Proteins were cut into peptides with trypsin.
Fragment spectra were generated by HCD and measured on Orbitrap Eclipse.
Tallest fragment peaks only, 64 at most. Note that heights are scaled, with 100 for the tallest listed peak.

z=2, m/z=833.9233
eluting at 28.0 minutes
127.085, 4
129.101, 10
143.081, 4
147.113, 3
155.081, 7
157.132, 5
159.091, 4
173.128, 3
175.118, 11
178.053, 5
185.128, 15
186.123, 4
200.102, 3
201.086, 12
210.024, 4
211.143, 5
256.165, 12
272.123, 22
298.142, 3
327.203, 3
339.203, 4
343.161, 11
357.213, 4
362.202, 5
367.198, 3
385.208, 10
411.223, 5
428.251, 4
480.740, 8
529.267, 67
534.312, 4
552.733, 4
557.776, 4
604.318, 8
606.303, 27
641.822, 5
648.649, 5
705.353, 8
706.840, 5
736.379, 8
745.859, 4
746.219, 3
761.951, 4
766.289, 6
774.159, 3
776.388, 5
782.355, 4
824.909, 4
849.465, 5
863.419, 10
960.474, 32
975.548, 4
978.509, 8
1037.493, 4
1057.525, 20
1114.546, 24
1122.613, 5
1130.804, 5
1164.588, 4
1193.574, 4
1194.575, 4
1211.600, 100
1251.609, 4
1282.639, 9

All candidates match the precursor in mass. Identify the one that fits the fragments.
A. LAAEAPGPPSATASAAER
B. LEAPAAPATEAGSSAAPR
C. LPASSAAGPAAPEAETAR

A - LAAEAPGPPSATASAAER.

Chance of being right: 0.99
Labelled peaks: 175.118 is y1; 705.353 is y7; 776.388 is y8; 863.419 is y9; 960.474 is y10; 480.740 is y10 2+; 1057.525 is y11; 529.267 is y11 2+; 1114.546 is y12; 557.776 is y12 2+; 1211.600 is y13; 606.303 is y13 2+; 1282.639 is y14; 641.822 is y14 2+; 185.128 is b2; 256.165 is b3; 385.208 is b4; 1194.575 is y13-NH3; 367.198 is b4-H2O; 157.132 is a2; 357.213 is a4; 127.085 is internal-PG-CO; 143.081 is internal-AA; 155.081 is internal-PG; 201.086 is internal-AE; 272.123 is internal-AAE; 298.142 is internal-EAP; 343.161 is internal-AAEA